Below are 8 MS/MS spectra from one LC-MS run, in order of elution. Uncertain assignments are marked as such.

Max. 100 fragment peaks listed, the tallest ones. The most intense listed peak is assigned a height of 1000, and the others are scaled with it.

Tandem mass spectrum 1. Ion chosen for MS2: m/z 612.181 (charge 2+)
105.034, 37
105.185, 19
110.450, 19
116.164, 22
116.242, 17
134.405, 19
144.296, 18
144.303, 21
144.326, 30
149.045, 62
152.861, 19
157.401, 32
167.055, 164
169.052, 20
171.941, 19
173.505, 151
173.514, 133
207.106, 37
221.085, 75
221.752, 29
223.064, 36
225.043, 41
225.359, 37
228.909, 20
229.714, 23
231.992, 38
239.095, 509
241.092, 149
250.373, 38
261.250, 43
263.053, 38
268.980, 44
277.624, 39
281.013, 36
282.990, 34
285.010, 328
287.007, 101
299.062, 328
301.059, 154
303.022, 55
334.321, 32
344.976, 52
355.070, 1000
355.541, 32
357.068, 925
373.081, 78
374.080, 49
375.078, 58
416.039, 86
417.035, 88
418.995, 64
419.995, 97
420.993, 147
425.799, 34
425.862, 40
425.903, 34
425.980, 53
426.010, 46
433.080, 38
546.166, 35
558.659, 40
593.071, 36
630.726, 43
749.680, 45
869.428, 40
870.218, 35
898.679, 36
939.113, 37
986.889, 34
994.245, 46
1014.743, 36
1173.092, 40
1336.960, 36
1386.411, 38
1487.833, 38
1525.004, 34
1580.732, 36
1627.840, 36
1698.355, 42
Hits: unidentified

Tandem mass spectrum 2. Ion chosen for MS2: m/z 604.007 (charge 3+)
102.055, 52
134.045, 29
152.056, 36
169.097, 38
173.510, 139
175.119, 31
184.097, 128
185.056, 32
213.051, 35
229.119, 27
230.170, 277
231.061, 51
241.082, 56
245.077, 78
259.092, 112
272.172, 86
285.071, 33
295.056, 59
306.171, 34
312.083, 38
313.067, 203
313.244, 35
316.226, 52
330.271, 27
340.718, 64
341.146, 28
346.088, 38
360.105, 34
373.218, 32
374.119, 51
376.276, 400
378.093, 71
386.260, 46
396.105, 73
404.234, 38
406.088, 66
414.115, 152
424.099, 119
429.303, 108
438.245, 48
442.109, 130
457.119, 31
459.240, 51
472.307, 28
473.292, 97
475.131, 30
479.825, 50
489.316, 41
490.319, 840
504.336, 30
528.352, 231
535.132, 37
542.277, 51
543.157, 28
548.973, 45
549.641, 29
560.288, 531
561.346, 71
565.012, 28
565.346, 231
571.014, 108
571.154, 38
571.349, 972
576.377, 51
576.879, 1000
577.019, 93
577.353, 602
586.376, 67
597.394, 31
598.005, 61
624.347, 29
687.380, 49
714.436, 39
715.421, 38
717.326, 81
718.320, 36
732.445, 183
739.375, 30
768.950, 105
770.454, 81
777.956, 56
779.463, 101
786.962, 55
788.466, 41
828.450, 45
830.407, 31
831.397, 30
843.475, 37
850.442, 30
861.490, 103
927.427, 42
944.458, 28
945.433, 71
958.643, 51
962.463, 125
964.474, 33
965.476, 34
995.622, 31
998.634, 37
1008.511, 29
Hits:
  (+229.16)-SSSS(+79.97)PPPK(+229.16)QK(+229.16) (80%)
  (+229.16)-SSS(+79.97)SPPPK(+229.16)QK(+229.16) (15%)
Positional isomers that this scan does not fully resolve.
From protein: Serine/arginine repetitive matrix protein 2 (SRRM2, Q9UQ35)
Location: 817-826
Ion assignments, assuming the first: y(1) = 376.276, y(2) = 504.336, y(4) = 958.643, y(4) 2+ = 479.825, y(5) 2+ = 528.352, y(6) 2+ = 576.879, b(2) = 404.234, b(4)-H3PO4 = 560.288, parent-H3PO4 3+ = 571.349, parent-H2O 3+ = 598.005, tag ion = 230.170

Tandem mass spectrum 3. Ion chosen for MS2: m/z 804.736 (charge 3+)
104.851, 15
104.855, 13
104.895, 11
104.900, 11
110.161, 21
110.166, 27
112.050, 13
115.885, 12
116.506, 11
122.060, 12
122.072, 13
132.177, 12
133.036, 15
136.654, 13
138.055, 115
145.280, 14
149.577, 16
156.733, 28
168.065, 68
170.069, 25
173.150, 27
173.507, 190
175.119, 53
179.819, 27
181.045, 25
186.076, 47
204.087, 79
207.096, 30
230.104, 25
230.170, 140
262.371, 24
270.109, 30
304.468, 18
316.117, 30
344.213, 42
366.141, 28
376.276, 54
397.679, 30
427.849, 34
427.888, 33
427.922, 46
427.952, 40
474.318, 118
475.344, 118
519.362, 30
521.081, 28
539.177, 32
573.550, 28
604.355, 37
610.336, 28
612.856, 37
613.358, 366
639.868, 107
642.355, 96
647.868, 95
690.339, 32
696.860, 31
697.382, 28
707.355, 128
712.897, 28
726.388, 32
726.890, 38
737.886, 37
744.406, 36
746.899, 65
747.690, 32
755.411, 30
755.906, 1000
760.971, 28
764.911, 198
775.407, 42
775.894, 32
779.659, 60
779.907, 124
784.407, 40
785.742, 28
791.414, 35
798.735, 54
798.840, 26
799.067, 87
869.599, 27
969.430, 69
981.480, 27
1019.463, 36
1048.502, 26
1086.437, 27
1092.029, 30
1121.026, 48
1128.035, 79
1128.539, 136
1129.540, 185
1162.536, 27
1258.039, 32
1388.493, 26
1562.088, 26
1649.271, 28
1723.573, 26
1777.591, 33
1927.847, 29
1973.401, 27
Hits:
  (+229.16)-NSQEDSEDSEDK(+229.16)DVK(+229.16) (60%)
Ion assignments: y(1) = 376.276, y(2) = 475.344, y(4) 2+ = 474.318, y(7) 2+ = 639.868, y(8) 2+ = 697.382, y(14) 3+ = 690.339, b(1) = 344.213, b(13) 2+ = 969.430, parent-H2O 3+ = 798.735, parent-NH3 3+ = 799.067, tag ion = 230.170

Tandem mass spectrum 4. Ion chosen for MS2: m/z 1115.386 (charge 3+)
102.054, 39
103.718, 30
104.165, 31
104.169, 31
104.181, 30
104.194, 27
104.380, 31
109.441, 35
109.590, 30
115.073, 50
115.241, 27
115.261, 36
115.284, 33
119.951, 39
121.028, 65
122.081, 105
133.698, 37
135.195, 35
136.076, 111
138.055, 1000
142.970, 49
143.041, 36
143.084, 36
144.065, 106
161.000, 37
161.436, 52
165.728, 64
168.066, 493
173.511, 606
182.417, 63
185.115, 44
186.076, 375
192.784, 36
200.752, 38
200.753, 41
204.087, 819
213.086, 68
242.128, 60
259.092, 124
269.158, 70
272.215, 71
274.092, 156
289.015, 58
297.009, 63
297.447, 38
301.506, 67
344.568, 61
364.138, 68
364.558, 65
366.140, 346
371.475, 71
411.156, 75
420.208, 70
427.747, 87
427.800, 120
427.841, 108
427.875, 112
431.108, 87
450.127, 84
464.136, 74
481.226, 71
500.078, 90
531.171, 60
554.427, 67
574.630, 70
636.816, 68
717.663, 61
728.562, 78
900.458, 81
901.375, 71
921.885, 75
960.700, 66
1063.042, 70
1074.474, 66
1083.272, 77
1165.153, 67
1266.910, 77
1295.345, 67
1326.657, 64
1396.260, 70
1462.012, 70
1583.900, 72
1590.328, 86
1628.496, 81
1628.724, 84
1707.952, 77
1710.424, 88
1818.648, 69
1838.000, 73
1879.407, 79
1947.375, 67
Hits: unidentified

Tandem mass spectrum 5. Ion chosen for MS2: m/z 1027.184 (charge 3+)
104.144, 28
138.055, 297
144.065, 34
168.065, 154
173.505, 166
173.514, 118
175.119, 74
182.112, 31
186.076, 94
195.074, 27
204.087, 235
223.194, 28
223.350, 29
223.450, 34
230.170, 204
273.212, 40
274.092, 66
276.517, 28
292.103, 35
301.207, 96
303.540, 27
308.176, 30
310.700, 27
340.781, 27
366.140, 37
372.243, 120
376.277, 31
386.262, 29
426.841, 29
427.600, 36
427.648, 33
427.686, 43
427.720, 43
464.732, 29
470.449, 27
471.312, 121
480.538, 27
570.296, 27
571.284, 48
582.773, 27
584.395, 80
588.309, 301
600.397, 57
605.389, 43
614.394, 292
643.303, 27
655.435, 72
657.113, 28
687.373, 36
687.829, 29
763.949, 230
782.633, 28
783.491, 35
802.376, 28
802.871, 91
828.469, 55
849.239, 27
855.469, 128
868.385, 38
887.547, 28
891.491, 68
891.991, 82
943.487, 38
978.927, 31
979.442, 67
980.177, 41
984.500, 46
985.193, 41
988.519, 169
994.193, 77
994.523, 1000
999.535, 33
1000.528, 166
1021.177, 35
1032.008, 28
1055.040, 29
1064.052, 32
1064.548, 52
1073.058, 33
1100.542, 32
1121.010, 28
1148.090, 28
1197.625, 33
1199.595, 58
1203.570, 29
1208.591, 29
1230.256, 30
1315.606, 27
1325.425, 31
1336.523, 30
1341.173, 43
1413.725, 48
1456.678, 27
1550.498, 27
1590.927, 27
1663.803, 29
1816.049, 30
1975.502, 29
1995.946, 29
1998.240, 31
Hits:
  (+229.16)-AAVLAQSK(+229.16)PSDEGS(+79.97)SEEPAVPSGTAR (90%)
  (+229.16)-AAVLAQSK(+229.16)PSDEGSS(+79.97)EEPAVPSGTAR (10%)
Positional isomers that this scan does not fully resolve.
Backbone bonds with an ion: 14 of 25
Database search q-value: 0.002
From protein: Rho GTPase-activating protein 36 (ARHGAP36, Q6ZRI8)
Location: 484-509
Stretches of unproven order: S7-K8, P9-D11, G13-E16, P18-A19, P21-A25
Ion assignments, assuming the first: y(1) = 175.119, y(6) = 588.309, y(7) = 687.373, y(9) = 855.469, y(10) = 984.500, b(1) = 301.207, b(2) = 372.243, b(3) = 471.312, b(4) = 584.395, b(5) = 655.435, b(6) = 783.491, b(8) 2+ = 614.394, b(11) 2+ = 763.949, b(12) 2+ = 828.469, y(6)-H2O = 570.296, y(6)-NH3 = 571.284, y(22)-H3PO4 2+ = 1199.595, y(25)-H3PO4 2+ = 1341.173, b(8)-H2O 2+ = 605.389, b(14)-H3PO4 2+ = 891.491, b(16)-H3PO4 2+ = 999.535, b(17)-H3PO4 2+ = 1064.052, b(19)-H3PO4 2+ = 1148.090, b(20)-H3PO4 2+ = 1197.625, a(1) = 273.212, parent-H3PO4 3+ = 994.523, parent-H2O 3+ = 1021.177, tag ion = 230.170, b(14)-H3PO4 2+ iso1 = 891.991, b(17)-H3PO4 2+ iso1 = 1064.548

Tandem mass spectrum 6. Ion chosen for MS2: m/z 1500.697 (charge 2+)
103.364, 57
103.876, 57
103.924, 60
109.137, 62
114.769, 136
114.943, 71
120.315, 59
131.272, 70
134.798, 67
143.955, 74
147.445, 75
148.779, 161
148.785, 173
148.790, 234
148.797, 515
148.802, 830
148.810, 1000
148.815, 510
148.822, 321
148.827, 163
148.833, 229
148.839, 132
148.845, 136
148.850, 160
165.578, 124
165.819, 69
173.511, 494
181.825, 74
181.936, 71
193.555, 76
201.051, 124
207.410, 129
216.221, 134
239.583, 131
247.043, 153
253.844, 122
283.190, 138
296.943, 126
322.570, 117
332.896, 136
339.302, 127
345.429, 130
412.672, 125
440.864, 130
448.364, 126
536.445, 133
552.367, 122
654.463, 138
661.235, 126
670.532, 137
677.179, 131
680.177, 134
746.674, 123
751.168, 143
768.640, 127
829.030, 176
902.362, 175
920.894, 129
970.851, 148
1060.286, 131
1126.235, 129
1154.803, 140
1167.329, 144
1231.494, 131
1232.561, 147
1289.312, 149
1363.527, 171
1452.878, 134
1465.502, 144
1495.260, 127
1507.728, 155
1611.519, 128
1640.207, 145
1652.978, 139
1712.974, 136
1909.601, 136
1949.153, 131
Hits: no peptide assigned

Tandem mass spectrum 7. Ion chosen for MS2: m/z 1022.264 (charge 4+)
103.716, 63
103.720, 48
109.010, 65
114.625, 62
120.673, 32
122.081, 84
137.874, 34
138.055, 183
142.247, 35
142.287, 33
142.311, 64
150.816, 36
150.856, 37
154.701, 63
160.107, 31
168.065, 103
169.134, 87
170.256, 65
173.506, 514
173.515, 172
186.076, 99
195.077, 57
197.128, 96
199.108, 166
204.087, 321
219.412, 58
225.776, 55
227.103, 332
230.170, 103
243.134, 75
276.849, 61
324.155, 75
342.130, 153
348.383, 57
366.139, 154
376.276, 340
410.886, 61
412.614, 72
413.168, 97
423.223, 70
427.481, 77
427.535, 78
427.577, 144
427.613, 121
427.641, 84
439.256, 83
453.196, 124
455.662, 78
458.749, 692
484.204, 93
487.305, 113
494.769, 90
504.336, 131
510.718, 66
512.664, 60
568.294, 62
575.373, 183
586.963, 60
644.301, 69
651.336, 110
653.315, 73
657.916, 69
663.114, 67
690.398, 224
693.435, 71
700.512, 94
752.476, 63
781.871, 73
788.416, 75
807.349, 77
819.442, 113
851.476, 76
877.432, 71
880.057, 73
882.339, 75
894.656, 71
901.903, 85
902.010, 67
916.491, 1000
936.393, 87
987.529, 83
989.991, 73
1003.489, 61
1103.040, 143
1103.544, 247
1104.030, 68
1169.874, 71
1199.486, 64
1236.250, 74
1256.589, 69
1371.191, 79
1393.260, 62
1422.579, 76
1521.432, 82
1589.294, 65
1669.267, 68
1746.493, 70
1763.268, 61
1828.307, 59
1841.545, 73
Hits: no confident match

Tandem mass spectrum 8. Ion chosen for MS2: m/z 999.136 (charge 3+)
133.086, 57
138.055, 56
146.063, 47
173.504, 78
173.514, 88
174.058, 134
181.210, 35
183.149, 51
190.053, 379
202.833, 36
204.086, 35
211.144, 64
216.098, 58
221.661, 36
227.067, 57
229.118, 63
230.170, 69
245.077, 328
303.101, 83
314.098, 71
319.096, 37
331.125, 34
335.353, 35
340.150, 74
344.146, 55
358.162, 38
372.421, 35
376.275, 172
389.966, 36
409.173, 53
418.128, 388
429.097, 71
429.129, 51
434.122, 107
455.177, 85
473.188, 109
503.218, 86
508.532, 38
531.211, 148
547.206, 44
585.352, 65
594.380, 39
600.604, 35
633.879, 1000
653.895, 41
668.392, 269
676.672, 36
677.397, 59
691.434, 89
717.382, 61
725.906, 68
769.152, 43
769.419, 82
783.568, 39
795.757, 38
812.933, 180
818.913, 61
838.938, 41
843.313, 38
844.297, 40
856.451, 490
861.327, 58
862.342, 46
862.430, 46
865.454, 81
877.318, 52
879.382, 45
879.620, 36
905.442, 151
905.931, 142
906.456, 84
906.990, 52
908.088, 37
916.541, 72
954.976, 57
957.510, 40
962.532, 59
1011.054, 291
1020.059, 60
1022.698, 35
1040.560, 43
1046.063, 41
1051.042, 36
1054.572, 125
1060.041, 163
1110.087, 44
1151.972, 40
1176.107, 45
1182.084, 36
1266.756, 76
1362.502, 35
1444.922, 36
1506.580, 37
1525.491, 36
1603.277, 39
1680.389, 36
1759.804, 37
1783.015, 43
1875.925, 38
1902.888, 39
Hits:
  (+42.01)-M(+15.99)EDLDQSPLVSSSDS(+79.97)PPRPQPAFK(+229.16) (99%)
Backbone bonds with an ion: 14 of 23
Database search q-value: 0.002
From protein: Reticulon-4 (RTN4, Q9NQC3)
Location: 1-24
Stretches of unproven order: D5-S7, P8-L9, S11-D14, P17-R18, P19-Q20, A22-F23
Ion assignments: y(1) = 376.275, y(3) = 594.380, y(4) = 691.434, y(6) = 916.541, y(8) 2+ = 585.352, y(9) = 1266.756, y(9) 2+ = 633.879, y(10) 2+ = 717.382, y(14) 2+ = 905.442, y(15) 2+ = 954.976, y(17) 2+ = 1060.041, b(1) = 190.053, b(2) = 319.096, b(3) = 434.122, b(4) = 547.206, b(7) = 877.318, y(10)-H3PO4 2+ = 668.392, y(11)-H3PO4 2+ = 725.906, y(12)-H3PO4 2+ = 769.419, y(13)-H3PO4 2+ = 812.933, y(14)-H3PO4 2+ = 856.451, y(16)-H3PO4 2+ = 962.532, y(17)-H3PO4 2+ = 1011.054, y(17)-H2O 2+ = 1051.042, y(18)-H3PO4 2+ = 1054.572, y(20)-H3PO4 2+ = 1176.107, internal-PL-CO = 183.149, internal-PL = 211.144, internal-QS = 216.098, internal-ED-H2O = 227.067, internal-DL = 229.118, internal-ED = 245.077, internal-DQS = 331.125, internal-EDL-H2O = 340.150, internal-DLD = 344.146, internal-EDL = 358.162, internal-EDLD = 473.188, tag ion = 230.170

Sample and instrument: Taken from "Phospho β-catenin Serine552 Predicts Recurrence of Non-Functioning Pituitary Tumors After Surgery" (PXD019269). The sample originates from Homo sapiens. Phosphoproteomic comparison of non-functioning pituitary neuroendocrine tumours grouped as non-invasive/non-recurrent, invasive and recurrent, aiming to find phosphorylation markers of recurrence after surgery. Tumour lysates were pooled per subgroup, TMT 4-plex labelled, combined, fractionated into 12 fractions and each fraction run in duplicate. SDS lysis of frozen tumour tissue, pooling per subgroup, trypsin digestion, TMT 4-plex labelling, basic pH RP fractionation into 12 fractions, TiO2 phosphopeptide enrichment; nanoLC-MS/MS on Orbitrap Fusion/Velos, HCD, data-dependent. Sample conditions: material: pituitary tumour tissue; clinical group: non-functioning pituitary tumour; extract: TiO2 phosphopeptide enrichment; tmt channels: non-invasive/non-recurrent (126), invasive (127, 129), recurrent (130); fraction: bRPLC fraction 8. Cleavage enzyme: trypsin. Fragmentation was done with HCD.